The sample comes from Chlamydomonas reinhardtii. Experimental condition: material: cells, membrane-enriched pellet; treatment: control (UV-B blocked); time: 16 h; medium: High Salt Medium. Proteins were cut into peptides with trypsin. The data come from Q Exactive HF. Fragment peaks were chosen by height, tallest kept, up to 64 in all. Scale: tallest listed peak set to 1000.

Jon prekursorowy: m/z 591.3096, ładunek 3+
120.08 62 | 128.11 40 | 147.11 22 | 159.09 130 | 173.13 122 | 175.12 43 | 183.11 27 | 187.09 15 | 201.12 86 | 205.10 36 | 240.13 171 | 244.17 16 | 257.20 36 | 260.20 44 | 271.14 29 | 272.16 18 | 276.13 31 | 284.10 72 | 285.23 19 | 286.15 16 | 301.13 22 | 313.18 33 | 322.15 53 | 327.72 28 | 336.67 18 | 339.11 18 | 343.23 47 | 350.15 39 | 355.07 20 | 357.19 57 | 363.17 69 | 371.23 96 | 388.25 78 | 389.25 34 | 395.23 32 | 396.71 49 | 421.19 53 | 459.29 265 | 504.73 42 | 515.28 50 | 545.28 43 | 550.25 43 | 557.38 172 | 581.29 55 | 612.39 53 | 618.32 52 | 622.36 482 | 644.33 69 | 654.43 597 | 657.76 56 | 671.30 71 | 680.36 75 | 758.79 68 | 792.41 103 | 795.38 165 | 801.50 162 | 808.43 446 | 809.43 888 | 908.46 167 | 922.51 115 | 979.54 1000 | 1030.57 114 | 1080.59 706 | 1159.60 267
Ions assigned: {"y1 +R": 175.12, "y5": 557.38, "y6 +P": 654.43, "y6^2+": 327.72, "y7 +F": 801.50, "y9 +ND": 1030.57, "y10 +E": 1159.60, "b2 +WN": 301.13, "b2-NH3": 284.10, "b6-NH3^2+": 363.17, "int PSK": 313.18, "Imm-F": 120.08, "Imm-W": 159.09}
Suggested sequence: WNPSKENDFPGVILR
Posterior probability: 99%
Runners-up: n/a
Elemental formula: C81H122N22O23 | Calculated mass: 1770.9053 Da | Precursor mass error: +0.9 ppm | Share of listed intensity explained: 22% | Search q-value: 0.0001 | Source protein: Oxygen-evolving enhancer protein 2, chloroplastic (PSBP, P11471) | Position in protein: 91-105 | Protein's organism: Chlamydomonas reinhardtii | Precursor neutral mass: 1770.907 Da | Residues the ladder does not order: W1-N2, P3-K5, N7-D8, G11-L14
Another precursor seems to contribute: VTGLWYAQLK, 2+, precursor 589.83. Ions: y1 147.11, b2 201.12, y2 260.20, y3 388.25, y4 459.29, y5 622.36, y6 808.43